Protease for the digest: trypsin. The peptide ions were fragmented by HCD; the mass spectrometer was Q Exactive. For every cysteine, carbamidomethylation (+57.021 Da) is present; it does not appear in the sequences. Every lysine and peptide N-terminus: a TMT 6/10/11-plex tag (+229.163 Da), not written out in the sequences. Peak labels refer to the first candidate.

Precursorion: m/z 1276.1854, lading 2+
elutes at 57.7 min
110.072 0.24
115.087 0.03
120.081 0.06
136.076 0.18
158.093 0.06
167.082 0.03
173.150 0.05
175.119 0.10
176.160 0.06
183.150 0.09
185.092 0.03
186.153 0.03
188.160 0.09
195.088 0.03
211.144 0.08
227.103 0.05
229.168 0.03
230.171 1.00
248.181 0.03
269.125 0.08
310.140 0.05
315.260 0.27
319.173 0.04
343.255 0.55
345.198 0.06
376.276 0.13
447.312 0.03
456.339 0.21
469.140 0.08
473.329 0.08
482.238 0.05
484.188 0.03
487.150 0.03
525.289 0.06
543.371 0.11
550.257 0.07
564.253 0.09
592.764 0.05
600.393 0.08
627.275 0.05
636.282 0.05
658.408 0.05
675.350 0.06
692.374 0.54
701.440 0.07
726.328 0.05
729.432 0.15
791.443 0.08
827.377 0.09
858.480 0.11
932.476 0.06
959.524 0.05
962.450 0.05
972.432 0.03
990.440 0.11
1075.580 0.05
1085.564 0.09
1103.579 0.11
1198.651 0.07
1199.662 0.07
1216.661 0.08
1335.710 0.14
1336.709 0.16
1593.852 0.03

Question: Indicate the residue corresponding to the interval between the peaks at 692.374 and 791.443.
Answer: Between the peaks lies a gap of 99.069, matching valine (V), for which the residue mass is 99.068.

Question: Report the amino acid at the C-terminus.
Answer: R, that is, arginine.

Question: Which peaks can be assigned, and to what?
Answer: tag ion (230.171), b1 (343.255), y6 (692.374), a1 (315.260), b2 (456.339), immonium Y (136.076), y12 13C (1336.709), b5 (729.432), y12 (1335.710), b3 (543.371), b9 (1103.579), b6 (858.480), y1 (175.119), b9-H2O (1085.564), internal LP-CO (183.150), y7 (791.443), b4 (600.393), internal PGN (269.125), b10 (1216.661), internal LP (211.144), b10-H2O 13C (1199.662), a5 (701.440), b10-H2O (1198.651), y6-NH3 (675.350), y1-NH3 (158.093), y4 (482.238), a9 (1075.580), b7 (959.524), y3 (319.173)

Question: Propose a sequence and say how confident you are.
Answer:
1. LLSGEETGSLPGNYLVPIYSGR | 99%

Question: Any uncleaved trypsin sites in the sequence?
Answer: No missed cleavages.

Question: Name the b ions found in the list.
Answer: b1, b2, b3, b4, b5, b6, b7, b9 and b10.

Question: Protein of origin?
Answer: Myomesin-1 (Myom1, Q62234), residues 134 to 155.

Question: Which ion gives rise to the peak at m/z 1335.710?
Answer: What appears at m/z 1335.710 is y12, namely the last 12 residues (PGNYLVPIYSGR), charge 1+.